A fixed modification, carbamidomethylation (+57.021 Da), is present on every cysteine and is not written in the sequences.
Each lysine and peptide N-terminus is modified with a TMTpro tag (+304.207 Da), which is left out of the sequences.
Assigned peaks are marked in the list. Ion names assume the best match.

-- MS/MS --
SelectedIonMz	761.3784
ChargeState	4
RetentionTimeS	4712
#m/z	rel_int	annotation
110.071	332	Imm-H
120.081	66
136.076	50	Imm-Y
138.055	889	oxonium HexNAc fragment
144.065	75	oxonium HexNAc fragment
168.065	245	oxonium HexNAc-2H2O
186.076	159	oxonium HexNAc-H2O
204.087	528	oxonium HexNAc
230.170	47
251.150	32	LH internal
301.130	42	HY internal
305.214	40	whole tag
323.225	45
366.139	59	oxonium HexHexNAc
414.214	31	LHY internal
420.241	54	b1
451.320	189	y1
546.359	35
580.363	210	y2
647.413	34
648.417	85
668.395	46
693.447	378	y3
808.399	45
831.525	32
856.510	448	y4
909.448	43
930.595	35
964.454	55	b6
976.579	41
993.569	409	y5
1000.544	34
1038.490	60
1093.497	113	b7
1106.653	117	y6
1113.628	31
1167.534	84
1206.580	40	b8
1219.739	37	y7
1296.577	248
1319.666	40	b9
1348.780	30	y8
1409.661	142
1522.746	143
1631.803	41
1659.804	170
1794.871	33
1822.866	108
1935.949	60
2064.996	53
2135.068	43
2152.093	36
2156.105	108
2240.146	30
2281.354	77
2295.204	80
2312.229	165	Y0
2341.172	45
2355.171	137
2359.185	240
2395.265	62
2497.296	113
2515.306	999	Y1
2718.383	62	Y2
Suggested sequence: DN(+730.26)ATEEEILHYLEK
How sure: good, 90%
Could also be: none found
Precursor mass error: +0.3 ppm
Share of listed intensity explained: 68%
Backbone bonds with an ion: 9 of 13
Protein: Prosaposin (Psap, P10960)
Neutral mass: 3041.484 Da
Stretches of unproven order: N2-E6

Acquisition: The sample under study is from Rattus norvegicus. The sample: material: hippocampus; time: young adult (8 weeks old at start); tmt mix: ethanol gavage and water gavage rats; fraction: 13. Proteins were cut into peptides with trypsin. MS used: Q Exactive HF.